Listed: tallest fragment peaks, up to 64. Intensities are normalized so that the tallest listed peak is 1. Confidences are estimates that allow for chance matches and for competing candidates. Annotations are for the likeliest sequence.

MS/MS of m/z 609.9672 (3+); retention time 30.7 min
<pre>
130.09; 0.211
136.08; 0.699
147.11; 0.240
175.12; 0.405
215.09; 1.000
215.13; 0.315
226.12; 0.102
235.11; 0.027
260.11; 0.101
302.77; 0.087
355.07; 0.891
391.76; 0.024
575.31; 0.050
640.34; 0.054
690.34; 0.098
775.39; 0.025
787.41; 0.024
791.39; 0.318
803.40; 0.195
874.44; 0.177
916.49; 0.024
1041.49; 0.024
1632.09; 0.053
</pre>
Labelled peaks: 130.09 -> y1-NH3; 136.08 -> immonium Y; 147.11 -> y1; 226.12 -> internal APG; 575.31 -> y5; 640.34 -> b7; 690.34 -> y6; 787.41 -> b8; 791.39 -> y7; 874.44 -> b9; 1041.49 -> y9
Peptide matches:
  KTGQAPGFSYTDANKN[+0.9840]K - 50%
  KTGQAPGFSYTDAN[+0.9840]KNK - 15%
The doubt is over which residue is modified.
Observed mass: 1826.880 Da

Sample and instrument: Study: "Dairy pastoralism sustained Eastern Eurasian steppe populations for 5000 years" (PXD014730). Species of origin: Homo sapiens. Dental calculus demineralized, proteins extracted with a modified SP3 protocol, digested and analysed by LC-MS/MS on a Thermo Q Exactive. Experimental condition: material: dental calculus; extract: demineralized, SP3 protein extraction. The proteins were cleaved with trypsin. Mass spectrometer: Q Exactive.